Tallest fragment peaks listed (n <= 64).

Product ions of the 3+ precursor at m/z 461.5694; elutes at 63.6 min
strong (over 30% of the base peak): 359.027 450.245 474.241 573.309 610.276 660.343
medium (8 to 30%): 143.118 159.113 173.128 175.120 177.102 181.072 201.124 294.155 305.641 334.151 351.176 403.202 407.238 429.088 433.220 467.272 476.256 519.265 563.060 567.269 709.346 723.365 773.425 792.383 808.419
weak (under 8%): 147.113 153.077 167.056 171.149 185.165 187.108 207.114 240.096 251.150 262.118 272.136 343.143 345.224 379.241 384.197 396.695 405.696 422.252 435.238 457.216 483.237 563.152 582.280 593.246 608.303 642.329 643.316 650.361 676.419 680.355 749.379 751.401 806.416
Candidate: [+43.0058]-HIGVC[+57.0215]ISVANNR
Confidence: low, 50%
Next best: [+43.0058]-HLGVC[+57.0215]ISVANNR - low, 50%
Leucine and isoleucine cannot be told apart here.
Explained peaks under the best match:
y1: 175.120
y3: 403.202
y4: 474.241
y5: 573.309
y6: 660.343
y7: 773.425
b1: 181.072
b2: 294.155
b3: 351.176
b4: 450.245
b5: 610.276
b5(2+): 305.641
b6: 723.365
b7(2+): 405.696
y2-17: 272.136
y4-17: 457.216
y6-18: 642.329
y6-17: 643.316
b7-18: 792.383
b7-18(2+): 396.695
a1: 153.077
a4: 422.252
a5: 582.280
int(SV-28): 159.113
int(IS-28): 173.128
int(SV): 187.108
int(IS): 201.124

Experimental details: The sample derives from Homo sapiens. Proteolysis was carried out with trypsin. Spectra were acquired by HCD fragmentation.